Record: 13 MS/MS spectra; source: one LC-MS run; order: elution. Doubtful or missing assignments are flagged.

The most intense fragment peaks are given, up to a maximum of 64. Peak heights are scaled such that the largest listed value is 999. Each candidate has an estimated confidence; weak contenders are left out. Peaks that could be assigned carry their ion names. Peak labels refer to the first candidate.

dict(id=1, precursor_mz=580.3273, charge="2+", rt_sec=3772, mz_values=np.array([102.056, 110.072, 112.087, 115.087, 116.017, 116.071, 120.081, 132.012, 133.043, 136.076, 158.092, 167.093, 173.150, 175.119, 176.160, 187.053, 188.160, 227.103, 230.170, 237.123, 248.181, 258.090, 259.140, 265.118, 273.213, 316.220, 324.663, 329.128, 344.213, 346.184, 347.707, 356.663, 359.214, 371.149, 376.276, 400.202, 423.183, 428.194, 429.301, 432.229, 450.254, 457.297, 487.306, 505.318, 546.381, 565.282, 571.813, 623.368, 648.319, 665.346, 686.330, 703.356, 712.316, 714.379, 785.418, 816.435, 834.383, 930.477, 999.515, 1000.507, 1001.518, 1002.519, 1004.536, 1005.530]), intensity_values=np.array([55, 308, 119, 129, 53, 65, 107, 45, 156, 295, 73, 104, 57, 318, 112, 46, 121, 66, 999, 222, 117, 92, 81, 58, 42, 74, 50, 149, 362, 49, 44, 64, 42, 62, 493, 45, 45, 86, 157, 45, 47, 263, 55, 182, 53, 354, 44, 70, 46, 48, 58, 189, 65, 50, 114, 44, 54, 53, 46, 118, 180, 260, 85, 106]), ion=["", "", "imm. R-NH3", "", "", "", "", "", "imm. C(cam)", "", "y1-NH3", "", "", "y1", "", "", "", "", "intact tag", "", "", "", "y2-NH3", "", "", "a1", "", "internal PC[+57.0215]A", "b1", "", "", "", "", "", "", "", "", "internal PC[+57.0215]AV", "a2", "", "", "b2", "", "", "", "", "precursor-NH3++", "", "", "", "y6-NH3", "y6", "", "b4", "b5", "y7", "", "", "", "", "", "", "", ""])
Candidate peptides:
* [+229.1629]-NIPC[+57.0215]AVTR, probability 75%
* something else, probability 25%

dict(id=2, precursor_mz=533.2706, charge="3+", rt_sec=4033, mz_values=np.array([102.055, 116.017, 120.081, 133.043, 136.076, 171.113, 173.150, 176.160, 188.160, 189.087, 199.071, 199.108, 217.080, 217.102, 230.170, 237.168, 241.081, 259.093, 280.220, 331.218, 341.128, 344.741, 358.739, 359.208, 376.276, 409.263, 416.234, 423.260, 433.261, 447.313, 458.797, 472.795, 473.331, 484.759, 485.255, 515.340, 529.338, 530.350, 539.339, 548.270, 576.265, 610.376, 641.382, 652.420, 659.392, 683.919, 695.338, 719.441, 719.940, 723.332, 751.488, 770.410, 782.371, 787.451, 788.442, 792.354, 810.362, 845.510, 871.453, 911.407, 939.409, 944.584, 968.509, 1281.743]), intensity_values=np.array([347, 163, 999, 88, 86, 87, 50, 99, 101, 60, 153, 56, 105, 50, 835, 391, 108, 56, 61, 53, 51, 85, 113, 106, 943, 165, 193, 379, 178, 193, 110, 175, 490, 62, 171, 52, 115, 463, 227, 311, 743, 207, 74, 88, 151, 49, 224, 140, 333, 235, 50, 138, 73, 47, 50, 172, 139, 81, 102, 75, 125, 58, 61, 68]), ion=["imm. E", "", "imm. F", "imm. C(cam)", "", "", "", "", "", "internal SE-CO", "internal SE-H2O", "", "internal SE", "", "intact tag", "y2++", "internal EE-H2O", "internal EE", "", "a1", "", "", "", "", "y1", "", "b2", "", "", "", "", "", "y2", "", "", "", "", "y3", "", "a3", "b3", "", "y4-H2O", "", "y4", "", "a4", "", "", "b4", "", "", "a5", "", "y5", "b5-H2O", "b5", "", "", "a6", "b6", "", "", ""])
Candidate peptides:
* [+229.1629]-EGC[+57.0215]FSEEGPK[+229.1629], probability 99%
Modifications: a TMT 6/10/11-plex tag on the N-terminus, carbamidomethylation on C3 and a TMT 6/10/11-plex tag on K10
Looks chimeric with: [+229.1629]-K[+229.1629]EEVIYK[+229.1629]/3 at m/z 532.67, with y2 539.339, y3 652.420, y4 751.488, b3 845.510, b4 944.584

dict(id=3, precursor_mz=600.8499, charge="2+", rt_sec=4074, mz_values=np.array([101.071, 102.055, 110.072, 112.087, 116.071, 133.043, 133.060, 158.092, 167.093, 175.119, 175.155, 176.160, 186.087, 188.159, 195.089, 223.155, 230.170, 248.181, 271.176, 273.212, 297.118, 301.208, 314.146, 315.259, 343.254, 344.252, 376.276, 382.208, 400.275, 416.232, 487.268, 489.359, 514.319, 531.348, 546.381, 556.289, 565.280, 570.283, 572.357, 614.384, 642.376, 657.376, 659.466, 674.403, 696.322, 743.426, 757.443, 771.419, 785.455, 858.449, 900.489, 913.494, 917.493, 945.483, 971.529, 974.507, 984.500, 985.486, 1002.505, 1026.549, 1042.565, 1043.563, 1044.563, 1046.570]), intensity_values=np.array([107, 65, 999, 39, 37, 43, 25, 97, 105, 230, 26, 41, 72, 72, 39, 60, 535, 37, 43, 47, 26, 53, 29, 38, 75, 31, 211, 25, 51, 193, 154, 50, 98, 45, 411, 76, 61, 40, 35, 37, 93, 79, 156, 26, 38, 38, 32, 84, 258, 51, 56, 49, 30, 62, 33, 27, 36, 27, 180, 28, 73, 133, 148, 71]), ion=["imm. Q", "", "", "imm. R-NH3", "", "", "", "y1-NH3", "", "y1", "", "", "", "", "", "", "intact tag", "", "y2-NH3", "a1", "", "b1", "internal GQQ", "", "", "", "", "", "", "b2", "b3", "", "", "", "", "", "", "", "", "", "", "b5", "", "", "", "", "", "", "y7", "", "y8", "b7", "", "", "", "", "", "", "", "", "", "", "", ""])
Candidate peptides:
* [+229.1629]-ADALGQQLR, probability 80%
* something else, probability 20%
Looks chimeric with: [+229.1629]-LGNQESSGHIGLK[+229.1629]/3 at m/z 600.01, with y1 376.276, b2 400.275, y2 489.359, b3 514.319, y3 546.381, b4 642.376, y4 659.466, b5 771.419, b6 858.449, b7 945.483, b8 1002.505

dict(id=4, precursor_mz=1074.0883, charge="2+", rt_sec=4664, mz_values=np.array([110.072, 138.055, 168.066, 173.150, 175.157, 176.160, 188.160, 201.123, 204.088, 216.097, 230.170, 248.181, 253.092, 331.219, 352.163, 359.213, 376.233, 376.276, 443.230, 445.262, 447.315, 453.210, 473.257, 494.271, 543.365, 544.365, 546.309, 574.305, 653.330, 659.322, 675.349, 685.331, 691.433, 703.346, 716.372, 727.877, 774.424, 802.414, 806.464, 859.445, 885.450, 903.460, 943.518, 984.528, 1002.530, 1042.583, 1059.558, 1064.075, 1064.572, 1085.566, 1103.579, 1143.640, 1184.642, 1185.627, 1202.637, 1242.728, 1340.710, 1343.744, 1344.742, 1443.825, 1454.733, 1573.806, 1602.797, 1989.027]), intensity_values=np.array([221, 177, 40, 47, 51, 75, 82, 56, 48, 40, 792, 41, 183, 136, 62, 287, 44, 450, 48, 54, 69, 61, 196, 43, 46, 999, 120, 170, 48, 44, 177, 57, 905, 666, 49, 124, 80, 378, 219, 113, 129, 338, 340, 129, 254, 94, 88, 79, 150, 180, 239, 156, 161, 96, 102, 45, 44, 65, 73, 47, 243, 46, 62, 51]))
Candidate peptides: unidentified

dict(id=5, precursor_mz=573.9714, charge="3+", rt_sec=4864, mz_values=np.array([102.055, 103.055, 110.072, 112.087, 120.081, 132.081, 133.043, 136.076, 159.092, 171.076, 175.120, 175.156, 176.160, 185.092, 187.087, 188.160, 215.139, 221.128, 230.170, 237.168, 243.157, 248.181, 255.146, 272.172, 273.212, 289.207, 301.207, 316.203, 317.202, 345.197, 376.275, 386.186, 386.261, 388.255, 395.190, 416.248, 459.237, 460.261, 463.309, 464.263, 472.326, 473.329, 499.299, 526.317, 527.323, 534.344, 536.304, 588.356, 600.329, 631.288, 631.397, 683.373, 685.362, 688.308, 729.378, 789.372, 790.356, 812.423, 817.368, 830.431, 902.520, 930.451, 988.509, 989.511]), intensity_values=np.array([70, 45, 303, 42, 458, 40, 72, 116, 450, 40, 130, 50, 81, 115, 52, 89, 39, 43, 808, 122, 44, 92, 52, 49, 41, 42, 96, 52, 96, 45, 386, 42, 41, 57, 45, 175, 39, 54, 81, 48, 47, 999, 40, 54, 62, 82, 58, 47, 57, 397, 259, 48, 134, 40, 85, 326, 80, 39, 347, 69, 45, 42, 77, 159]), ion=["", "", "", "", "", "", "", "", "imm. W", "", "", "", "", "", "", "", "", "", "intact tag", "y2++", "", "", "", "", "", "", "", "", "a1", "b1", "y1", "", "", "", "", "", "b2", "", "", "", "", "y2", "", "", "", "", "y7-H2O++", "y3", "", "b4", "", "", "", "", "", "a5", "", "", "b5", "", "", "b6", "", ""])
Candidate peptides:
* [+229.1629]-DNDGWITTDPK[+229.1629], probability 99%
Modifications: a TMT 6/10/11-plex tag on the N-terminus and a TMT 6/10/11-plex tag on K11

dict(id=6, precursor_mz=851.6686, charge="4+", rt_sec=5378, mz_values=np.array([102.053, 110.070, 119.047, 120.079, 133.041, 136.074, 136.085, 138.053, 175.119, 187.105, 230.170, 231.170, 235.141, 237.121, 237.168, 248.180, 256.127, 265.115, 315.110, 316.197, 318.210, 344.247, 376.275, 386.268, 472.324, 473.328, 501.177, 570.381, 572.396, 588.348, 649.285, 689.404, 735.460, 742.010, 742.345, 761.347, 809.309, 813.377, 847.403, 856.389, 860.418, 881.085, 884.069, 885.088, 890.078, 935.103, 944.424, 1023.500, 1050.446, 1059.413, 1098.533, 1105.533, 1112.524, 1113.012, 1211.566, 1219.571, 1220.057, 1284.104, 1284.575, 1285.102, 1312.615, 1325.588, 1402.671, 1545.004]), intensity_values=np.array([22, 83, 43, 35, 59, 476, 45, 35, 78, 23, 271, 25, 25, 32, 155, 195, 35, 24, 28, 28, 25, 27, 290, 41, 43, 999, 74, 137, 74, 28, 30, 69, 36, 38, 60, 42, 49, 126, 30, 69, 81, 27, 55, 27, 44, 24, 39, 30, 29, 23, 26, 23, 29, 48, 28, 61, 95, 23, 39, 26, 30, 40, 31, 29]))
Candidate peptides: not identified

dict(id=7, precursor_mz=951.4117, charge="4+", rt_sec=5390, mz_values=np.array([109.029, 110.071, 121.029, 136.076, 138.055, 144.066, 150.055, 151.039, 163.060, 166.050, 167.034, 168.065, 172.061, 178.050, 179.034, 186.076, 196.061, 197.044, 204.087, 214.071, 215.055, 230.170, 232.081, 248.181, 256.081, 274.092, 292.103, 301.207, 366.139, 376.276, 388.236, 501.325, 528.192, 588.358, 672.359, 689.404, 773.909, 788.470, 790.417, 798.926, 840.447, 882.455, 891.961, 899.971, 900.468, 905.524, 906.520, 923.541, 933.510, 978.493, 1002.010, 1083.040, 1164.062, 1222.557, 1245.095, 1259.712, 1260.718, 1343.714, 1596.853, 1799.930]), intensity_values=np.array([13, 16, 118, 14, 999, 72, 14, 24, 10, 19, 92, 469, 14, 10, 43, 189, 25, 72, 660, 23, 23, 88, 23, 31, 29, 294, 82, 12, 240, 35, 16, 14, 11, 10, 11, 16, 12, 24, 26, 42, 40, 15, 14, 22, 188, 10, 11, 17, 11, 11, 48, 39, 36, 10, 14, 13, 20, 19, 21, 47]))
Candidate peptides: no confident match

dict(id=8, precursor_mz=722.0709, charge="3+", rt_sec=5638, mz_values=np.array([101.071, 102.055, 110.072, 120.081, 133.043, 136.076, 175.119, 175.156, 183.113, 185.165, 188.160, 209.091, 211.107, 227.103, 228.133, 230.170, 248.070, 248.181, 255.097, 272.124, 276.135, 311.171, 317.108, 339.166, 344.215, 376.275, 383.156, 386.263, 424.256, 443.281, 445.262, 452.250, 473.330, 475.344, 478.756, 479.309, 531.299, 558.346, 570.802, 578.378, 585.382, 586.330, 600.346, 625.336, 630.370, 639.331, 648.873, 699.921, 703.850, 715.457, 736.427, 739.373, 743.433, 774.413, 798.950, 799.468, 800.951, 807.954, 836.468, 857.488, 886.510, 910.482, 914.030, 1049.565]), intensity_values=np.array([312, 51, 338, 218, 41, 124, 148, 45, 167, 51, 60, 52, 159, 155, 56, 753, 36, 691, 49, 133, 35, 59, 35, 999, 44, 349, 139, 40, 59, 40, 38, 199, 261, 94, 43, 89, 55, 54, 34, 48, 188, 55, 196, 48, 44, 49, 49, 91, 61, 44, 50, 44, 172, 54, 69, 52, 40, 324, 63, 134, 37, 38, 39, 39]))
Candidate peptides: unassigned

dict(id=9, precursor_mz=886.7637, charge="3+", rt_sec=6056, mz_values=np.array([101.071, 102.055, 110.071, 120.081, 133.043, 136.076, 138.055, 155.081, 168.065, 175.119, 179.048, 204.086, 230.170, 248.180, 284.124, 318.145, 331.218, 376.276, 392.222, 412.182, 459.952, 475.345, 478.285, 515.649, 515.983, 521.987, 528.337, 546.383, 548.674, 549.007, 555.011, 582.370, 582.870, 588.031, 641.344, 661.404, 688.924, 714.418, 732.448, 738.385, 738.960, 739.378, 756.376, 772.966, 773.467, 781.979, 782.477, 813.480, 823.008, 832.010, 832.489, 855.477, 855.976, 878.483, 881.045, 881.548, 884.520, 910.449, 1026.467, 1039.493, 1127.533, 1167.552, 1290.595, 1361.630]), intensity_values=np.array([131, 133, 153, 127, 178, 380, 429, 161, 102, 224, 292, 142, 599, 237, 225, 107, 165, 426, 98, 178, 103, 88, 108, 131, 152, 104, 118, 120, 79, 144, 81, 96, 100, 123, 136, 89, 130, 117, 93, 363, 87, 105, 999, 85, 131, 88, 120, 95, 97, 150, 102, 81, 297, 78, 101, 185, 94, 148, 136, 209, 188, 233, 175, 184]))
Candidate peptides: no peptide assigned

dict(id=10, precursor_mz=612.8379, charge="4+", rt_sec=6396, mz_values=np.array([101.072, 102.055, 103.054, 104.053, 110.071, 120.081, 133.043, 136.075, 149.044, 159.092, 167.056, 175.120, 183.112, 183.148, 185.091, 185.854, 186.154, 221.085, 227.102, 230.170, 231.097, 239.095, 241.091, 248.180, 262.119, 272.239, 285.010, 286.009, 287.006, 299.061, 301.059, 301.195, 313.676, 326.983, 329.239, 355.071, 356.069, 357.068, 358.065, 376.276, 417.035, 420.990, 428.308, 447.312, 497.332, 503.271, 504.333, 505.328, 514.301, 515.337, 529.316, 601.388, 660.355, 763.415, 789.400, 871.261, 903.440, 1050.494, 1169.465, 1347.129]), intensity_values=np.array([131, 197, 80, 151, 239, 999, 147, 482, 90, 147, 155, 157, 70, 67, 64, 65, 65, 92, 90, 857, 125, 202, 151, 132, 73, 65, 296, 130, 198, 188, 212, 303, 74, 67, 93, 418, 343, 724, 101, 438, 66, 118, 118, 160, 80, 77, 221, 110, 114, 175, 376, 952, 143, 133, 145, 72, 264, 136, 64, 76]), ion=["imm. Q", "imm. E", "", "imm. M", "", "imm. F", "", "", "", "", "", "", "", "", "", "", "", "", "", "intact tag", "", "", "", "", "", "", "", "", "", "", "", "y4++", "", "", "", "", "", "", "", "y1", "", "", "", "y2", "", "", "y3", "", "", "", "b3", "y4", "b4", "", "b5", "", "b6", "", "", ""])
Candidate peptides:
* [+229.1629]-ALDMENFQTEVNILPGAK[+229.1629], probability 99%
Modifications: a TMT 6/10/11-plex tag on the N-terminus and a TMT 6/10/11-plex tag on K18

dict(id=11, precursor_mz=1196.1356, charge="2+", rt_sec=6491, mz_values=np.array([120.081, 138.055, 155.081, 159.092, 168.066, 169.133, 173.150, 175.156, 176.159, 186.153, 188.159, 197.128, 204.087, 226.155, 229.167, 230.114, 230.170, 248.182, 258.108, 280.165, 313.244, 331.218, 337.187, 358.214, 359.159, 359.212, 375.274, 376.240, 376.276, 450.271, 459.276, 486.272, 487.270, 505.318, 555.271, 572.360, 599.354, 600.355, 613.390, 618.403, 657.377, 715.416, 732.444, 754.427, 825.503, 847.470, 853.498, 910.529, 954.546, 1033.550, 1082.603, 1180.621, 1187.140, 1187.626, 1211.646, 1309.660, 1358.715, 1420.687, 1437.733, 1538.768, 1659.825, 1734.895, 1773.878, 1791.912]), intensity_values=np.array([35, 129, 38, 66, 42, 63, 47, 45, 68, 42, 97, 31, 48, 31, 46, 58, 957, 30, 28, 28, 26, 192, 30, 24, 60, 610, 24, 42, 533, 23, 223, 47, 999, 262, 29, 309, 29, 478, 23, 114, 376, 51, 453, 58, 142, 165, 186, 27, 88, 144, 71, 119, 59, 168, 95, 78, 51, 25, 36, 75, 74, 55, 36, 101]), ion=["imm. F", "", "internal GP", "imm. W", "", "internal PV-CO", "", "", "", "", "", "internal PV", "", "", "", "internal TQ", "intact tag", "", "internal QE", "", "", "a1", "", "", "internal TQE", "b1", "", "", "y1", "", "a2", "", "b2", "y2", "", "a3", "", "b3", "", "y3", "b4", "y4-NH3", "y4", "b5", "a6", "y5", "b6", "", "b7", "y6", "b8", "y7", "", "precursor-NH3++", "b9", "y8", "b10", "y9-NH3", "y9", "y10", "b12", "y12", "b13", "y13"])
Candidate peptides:
* [+229.1629]-EQIGPVTQEFWDNLEK[+229.1629], probability 95%
Modifications: a TMT 6/10/11-plex tag on the N-terminus and a TMT 6/10/11-plex tag on K16

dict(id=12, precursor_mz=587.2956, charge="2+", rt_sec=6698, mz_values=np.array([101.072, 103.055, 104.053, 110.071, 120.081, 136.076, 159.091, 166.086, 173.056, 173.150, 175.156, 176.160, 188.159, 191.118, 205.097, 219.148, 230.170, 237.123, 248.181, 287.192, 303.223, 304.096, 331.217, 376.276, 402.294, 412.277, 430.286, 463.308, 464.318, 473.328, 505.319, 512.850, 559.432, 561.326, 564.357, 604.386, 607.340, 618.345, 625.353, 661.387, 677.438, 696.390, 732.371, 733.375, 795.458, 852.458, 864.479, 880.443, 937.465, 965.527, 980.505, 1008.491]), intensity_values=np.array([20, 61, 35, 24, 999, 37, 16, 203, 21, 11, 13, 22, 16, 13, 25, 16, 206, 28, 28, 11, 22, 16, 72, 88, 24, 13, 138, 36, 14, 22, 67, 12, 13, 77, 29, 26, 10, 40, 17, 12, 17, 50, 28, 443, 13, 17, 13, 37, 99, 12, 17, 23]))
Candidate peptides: none found
Several fragments fit a peptide of similar m/z: [+229.1629]-TVMGDFGAFVEK[+229.1629]/3 at m/z 586.99, with y1 376.276, b2 430.286, y2 505.319, b3 561.326, y3 604.386, b4 618.345, b5 733.375, b6 880.443, b7 937.465

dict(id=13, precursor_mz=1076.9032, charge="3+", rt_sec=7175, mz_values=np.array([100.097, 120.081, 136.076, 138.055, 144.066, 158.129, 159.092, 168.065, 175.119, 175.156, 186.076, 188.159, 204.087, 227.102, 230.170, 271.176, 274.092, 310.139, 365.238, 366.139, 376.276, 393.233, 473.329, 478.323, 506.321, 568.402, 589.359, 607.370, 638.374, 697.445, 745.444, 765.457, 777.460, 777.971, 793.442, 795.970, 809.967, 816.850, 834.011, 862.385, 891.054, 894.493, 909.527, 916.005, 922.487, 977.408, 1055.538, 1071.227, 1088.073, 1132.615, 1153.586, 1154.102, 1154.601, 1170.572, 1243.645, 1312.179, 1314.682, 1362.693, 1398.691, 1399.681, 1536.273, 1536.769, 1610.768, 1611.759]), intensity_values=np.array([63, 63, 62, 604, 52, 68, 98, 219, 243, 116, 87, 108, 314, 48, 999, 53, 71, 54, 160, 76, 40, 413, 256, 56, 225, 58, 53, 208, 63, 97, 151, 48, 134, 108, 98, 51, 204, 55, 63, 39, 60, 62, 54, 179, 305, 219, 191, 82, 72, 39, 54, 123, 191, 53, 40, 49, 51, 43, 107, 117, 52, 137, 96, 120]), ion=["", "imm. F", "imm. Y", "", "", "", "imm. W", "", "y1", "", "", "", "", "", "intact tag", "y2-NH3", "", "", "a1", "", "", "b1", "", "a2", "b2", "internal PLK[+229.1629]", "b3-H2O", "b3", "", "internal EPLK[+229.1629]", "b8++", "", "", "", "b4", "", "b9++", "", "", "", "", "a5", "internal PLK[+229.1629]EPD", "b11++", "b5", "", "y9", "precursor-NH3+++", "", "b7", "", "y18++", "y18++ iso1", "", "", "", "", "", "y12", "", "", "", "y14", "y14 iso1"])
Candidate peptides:
* [+229.1629]-YLTWEPLK[+229.1629]EPDQTNMFAVTSMLR, probability 99%
Modifications: a TMT 6/10/11-plex tag on the N-terminus and a TMT 6/10/11-plex tag on K8

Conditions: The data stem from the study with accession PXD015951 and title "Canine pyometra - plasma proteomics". Species sampled: Canis lupus familiaris. Experimental condition: material: blood plasma. The digestion used trypsin. Measurements were performed with Q Exactive Plus as the instrument.